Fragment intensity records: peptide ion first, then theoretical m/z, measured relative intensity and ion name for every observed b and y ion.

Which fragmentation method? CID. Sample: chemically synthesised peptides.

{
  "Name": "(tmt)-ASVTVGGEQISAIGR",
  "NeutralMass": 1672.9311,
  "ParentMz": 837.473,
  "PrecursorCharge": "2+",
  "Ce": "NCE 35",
  "mz": [301.2073,345.2245,372.7218,388.2393,416.2616,487.3078,494.2645,503.2936,543.7988,588.3555,616.3777,643.8568,687.4238,744.4363,801.4668,873.4789,930.5003,987.5218,1058.5680,1086.5902,1171.6520,1187.6378,1258.6841,1286.7063,1329.7212,1373.7383,1442.8052,1499.8267],
  "i": [0.20,0.03,0.04,0.33,0.08,0.35,0.02,0.13,0.02,0.55,0.12,0.06,0.49,0.51,0.16,0.07,0.59,1.00,0.24,0.40,0.18,0.71,0.11,0.21,0.11,0.44,0.08,0.11],
  "annotation": ["b1+","y3+","y7++","b2+","y4+","b3+","y10++","y5+","y11++","b4+","y6+","y13++","b5+","y7+","b7+","y8+","y9+","y10+","b9+","y11+","b10+","y12+","b11+","y13+","b12+","y14+","b13+","b14+"]
}

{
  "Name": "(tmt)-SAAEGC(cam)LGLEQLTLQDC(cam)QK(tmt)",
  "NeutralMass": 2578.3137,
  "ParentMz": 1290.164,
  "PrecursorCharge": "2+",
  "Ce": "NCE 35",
  "mz": [376.2757,388.2393,459.2765,504.3343,588.3190,645.3405,664.3650,779.3919,805.3712,907.4505,918.4553,975.4767,1020.5345,1061.0295,1088.5608,1121.5823,1217.6034,1234.6663,1345.6620,1362.7249,1458.7460,1491.7675,1559.7937,1604.8516,1661.8730,1672.8777,1774.9570,1800.9363,1915.9633,1934.9877,1992.0092],
  "i": [0.07,0.09,0.15,0.06,0.44,0.15,1.00,0.43,0.44,0.51,0.41,0.55,0.54,0.12,0.51,0.78,0.65,0.45,0.74,0.34,0.47,0.44,0.25,0.14,0.60,0.14,0.16,0.17,0.41,0.07,0.30],
  "annotation": ["y1+","b2+","b3+","y2+","b4+","b5+","y3+","y4+","b6+","y5+","b7+","b8+","y6+","y16++","b9+","y7+","b10+","y8+","b11+","y9+","b12+","y10+","b13+","y11+","y12+","b14+","y13+","b15+","b16+","y14+","y15+"]
}

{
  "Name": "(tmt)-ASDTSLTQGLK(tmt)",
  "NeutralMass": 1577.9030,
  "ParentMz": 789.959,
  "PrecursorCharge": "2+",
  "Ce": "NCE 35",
  "mz": [301.2073,376.2757,388.2393,489.3598,503.2663,546.3813,604.3140,674.4398,691.3460,775.4875,804.4301,888.5716,905.4777,975.6036,1033.5364,1076.6512,1090.5577,1191.6782,1203.6418,1278.7102],
  "i": [0.08,0.27,0.05,0.06,1.00,0.37,0.09,0.21,0.19,0.38,0.12,0.14,0.13,0.18,0.16,0.99,0.12,0.07,0.21,0.17],
  "annotation": ["b1+","y1+","b2+","y2+","b3+","y3+","b4+","y4+","b5+","y5+","b6+","y6+","b7+","y7+","b8+","y8+","b9+","y9+","b10+","y10+"]
}

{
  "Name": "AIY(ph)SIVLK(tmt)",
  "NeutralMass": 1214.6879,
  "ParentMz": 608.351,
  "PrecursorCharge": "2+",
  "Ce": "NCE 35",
  "mz": [376.2757,428.1581,489.3598,515.1901,516.2906,572.8326,588.4282,628.2742,701.5123,727.3426,788.5443,840.4267,1031.5740],
  "i": [0.84,0.22,1.00,0.12,0.06,0.03,0.96,0.24,0.09,0.55,0.15,0.39,0.08],
  "annotation": ["y1+","b3+","y2+","b4+","y6++","y7++","y3+","b5+","y4+","b6+","y5+","b7+","y6+"]
}

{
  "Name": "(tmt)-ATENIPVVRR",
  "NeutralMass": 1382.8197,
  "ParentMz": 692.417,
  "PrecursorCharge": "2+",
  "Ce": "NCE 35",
  "mz": [301.2073,331.2201,402.2550,427.2720,430.2885,491.7932,529.3569,531.2976,542.3171,605.3613,626.4097,645.3405,739.4937,758.4246,853.5366,855.4774,954.5458,982.5792,1053.6141,1083.6270,1209.7153],
  "i": [0.07,0.04,0.04,0.02,0.02,0.01,0.01,0.24,0.03,0.46,0.21,0.23,0.05,0.35,0.18,0.02,0.10,0.02,0.12,0.04,1.00],
  "annotation": ["b1+","y2+","b2+","y7++","y3+","y8++","y4+","b3+","y9++","b9++","y5+","b4+","y6+","b5+","y7+","b6+","b7+","y8+","b8+","y9+","b9+"]
}

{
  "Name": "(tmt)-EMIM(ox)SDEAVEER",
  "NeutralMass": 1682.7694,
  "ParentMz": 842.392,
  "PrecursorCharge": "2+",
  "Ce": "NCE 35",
  "mz": [304.1616,359.2128,433.2041,490.2533,532.2725,597.7690,603.3373,663.2892,732.3522,750.3727,847.3792,934.4113,952.4317,1081.4744,1152.5115,1194.5306,1251.5798,1325.5712,1380.6224,1509.6650],
  "i": [0.28,0.16,0.05,0.24,0.05,0.01,0.69,0.01,1.00,0.13,0.04,0.17,0.45,0.32,0.09,0.07,0.12,0.08,0.27,0.12],
  "annotation": ["y2+","b1+","y3+","b2+","y4+","y10++","b3+","y11++","y6+","b4+","y7+","y8+","b6+","b7+","b8+","y10+","b9+","y11+","b10+","b11+"]
}